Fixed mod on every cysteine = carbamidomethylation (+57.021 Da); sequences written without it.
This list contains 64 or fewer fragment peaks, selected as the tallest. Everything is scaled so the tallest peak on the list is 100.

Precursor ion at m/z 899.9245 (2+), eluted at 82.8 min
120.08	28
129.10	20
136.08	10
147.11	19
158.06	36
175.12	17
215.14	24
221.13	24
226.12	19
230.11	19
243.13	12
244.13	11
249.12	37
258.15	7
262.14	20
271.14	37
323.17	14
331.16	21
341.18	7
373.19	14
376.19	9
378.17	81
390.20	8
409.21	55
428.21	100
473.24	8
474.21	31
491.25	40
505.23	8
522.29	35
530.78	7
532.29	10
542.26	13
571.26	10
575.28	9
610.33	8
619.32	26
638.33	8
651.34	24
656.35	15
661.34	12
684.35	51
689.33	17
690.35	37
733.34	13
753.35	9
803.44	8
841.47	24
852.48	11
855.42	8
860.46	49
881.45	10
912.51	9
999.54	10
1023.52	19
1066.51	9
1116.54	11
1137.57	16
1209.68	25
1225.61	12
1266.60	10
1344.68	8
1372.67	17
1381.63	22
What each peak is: 175.12 is y1; 532.29 is y4; 619.32 is y5; 690.35 is y6; 803.44 is y7; 860.46 is y8; 1023.52 is y9; 1137.57 is y10; 1266.60 is y11; 1381.63 is y12; 158.06 is b1; 271.14 is b2; 376.19 is internal LFD; 505.23 is internal LFDE; 120.08 is imm. F; 136.08 is imm. Y
Possible peptides:
  [+43.0058]-NLFDENYGLASTQQR (confidence 90%)
Modifications: carbamylation on the N-terminus | Calculated mass: 1797.8282 Da | Cleavages seen: 12 of 14 | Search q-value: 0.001 | Neutral mass: 1797.834 Da | Stretches of unproven order: T12-Q14

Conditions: Species sampled: Sporothrix sp. Extracellular vesicles were isolated from two sporotrichosis agents, Sporothrix brasiliensis and Sporothrix schenckii, grown on solid medium, and their protein cargo was characterised by label-free proteomics to find shared and species-specific components. Three biological replicates per species were run, mostly in technical duplicate. Protease used: trypsin. Tandem mass spectra were obtained on Orbitrap Exploris 480 by means of HCD fragmentation.